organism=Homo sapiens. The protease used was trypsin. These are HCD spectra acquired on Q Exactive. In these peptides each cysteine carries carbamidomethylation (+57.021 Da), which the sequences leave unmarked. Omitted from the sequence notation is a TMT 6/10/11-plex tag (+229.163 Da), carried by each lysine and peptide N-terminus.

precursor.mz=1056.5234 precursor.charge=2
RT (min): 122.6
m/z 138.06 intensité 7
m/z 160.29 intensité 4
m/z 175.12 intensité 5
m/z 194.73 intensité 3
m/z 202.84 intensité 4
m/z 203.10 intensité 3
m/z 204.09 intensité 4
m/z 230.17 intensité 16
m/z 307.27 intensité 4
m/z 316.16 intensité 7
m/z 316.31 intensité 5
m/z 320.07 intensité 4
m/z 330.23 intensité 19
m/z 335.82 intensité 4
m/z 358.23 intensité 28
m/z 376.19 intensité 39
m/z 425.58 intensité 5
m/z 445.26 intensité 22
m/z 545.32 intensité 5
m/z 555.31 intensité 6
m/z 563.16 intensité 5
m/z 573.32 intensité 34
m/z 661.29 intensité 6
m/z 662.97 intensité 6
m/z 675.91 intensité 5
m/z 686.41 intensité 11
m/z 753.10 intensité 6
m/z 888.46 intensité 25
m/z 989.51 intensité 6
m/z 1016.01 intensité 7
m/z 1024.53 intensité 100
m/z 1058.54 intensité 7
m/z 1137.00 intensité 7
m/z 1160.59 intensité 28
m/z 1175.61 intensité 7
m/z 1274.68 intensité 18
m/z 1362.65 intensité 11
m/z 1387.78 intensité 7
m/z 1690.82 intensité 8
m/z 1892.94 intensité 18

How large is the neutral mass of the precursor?
Using (m/z − 1.00728) × 2, the mass is 2111.032 Da.

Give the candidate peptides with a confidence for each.
QSQISDTSVVLSM[Oxidation]DNSR, near certain

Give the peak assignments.
y1: 175.12
intact tag: 230.17
a1: 330.23
b1: 358.23
y3: 376.19
b2: 445.26
a3: 545.32
b3-H2O: 555.31
b3: 573.32
y6-CH4SO: 661.29
b4: 686.41
b6: 888.46
b7: 989.51
parent-CH4SO++: 1024.53
b8-H2O: 1058.54
y11-CH4SO: 1160.59
b9: 1175.61
b10: 1274.68
y13-CH4SO: 1362.65
b11: 1387.78
y16-CH4SO: 1690.82

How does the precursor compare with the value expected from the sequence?
The calculated m/z is 1056.5257, so the error is -2.1 ppm.

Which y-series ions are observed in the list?
y1 and y3.

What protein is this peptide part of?
Keratin, type II cytoskeletal 7 (KRT7, P08729), residues 237 to 253; it is shared, with other genes numbering 1.

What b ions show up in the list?
b1, b2, b3, b4, b6, b7, b9, b10 and b11.